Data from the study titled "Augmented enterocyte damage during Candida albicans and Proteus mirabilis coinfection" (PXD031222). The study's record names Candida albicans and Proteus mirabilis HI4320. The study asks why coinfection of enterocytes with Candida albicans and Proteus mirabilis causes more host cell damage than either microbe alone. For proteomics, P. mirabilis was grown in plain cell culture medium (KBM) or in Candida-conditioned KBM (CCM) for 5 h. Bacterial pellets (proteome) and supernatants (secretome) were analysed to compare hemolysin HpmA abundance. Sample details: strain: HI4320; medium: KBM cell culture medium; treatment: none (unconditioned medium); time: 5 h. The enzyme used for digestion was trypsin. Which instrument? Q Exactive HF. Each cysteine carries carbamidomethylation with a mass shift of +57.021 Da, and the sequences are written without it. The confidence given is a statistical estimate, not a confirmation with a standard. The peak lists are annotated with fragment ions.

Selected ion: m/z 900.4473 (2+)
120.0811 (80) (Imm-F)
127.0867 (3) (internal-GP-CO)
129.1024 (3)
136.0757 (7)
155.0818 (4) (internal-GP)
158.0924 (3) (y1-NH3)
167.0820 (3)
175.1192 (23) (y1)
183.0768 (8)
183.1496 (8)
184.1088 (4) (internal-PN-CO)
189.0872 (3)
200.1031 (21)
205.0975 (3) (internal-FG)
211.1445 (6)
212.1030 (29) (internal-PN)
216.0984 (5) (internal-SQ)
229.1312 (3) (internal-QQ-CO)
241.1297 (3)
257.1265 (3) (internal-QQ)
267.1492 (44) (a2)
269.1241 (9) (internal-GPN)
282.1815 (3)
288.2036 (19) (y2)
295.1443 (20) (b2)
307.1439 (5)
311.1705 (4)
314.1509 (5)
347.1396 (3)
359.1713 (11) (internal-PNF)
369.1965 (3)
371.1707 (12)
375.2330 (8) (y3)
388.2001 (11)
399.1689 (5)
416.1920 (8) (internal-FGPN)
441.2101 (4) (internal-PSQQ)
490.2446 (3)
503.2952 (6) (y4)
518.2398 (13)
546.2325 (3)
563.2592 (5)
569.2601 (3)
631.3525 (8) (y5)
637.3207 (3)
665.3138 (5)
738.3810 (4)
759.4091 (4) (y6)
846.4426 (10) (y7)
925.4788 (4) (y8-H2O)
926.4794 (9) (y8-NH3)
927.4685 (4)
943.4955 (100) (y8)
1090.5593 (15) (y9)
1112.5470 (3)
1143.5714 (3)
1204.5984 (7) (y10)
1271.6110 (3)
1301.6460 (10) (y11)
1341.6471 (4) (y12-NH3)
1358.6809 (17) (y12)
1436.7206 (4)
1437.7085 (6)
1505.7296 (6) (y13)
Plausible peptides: {"FFFGPNFPSQQQSIR": "99%"}
Chemical formula: C85H118N22O22; Calculated mass: 1798.8791 Da; Intensity explained: 73%; Cleavages seen: 13 of 14; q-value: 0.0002; Order not fixed by the main ion series: none